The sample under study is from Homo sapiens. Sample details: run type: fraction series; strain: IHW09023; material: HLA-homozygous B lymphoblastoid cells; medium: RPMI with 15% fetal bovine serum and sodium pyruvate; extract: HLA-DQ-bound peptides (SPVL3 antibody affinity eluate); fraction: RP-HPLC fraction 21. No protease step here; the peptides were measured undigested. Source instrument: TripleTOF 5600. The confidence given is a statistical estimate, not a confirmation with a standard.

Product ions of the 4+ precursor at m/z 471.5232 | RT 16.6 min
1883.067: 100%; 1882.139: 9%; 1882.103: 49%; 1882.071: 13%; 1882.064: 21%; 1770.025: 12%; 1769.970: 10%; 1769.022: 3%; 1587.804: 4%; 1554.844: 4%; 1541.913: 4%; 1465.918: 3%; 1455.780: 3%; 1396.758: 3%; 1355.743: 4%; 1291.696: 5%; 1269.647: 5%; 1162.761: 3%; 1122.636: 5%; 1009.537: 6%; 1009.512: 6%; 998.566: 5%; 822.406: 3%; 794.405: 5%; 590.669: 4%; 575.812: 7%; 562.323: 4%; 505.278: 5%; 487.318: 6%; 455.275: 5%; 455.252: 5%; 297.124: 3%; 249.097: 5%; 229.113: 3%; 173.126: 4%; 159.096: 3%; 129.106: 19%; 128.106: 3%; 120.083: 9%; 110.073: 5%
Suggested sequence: LSKVWRDQHFVKIQV [90%]
PTMs: none
Theoretical neutral mass: 1882.0577 Da
Mass error: +3.2 ppm
Matched intensity: 43%
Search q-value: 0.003
Protein's organism: Homo sapiens
Observed mass: 1882.064 Da
Ion assignments:
Imm-H 110.07
Imm-F 120.08
a(2) 173.13
y(4) 487.32
b(9)++ 575.81
y(14)+++ 590.67
y(8) 998.57
b(11) 1396.76
y(11) 1455.78
y(12) 1554.84
y(14) 1769.97
prec 1883.07